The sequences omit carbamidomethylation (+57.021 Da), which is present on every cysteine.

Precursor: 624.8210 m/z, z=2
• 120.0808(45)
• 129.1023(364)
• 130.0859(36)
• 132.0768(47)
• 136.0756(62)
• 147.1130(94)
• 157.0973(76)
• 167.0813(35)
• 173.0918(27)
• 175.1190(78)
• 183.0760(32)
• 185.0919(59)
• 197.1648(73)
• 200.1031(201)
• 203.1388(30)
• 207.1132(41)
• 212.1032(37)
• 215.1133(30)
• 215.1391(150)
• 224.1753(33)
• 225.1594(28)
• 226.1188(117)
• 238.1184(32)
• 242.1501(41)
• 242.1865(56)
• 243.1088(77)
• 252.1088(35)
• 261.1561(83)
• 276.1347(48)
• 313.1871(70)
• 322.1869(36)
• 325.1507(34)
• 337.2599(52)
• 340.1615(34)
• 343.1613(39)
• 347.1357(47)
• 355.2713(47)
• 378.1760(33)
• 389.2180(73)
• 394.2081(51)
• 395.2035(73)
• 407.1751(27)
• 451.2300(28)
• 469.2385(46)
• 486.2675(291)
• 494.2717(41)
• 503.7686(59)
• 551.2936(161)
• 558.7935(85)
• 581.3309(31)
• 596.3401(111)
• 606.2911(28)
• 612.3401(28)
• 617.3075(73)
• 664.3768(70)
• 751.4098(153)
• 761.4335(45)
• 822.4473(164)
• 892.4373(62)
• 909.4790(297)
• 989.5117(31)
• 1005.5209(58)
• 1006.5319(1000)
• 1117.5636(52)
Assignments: y1 +R (175.1190), y3 +GY (395.2035), y4 +V (494.2717), y5 +G (551.2936), y6 +L (664.3768), y7 +S (751.4098), y8 +A (822.4473), y9 +S (909.4790), y10 +P (1006.5319), y10^2 (503.7686), b2 +[+43.0058]-AQ (243.1088), b3 +P (340.1615), y3-NH3 (378.1760), y10-NH3 (989.5117), y11-NH3 (1117.5636), y11-H2O^2 (558.7935), a2 (215.1133), GV-CO internal (129.1023), GV internal (157.0973), PS-H2O internal (167.0813), PS internal (185.0919), QP internal (226.1188), PSAS internal (343.1613), imm Y (136.0756)
Proposed peptide: [+43.0058]-AQPSASLGVGYR
Estimated probability: 99%
Modified residues: carbamylation on the N-terminus | Chemical formula: C53H85N17O18 | Mass error: +1.3 ppm | Observed mass: 1247.627 Da

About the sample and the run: The sample was prepared from Homo sapiens. The sample: clinical group: histologically normal; time: adult; material: monocytes; extract: basic reversed-phase peptide fractionation; method: basic reversed-phase fractionation, LTQ Orbitrap Elite; fraction: 16. Enzyme: trypsin. Precursors were fragmented using HCD.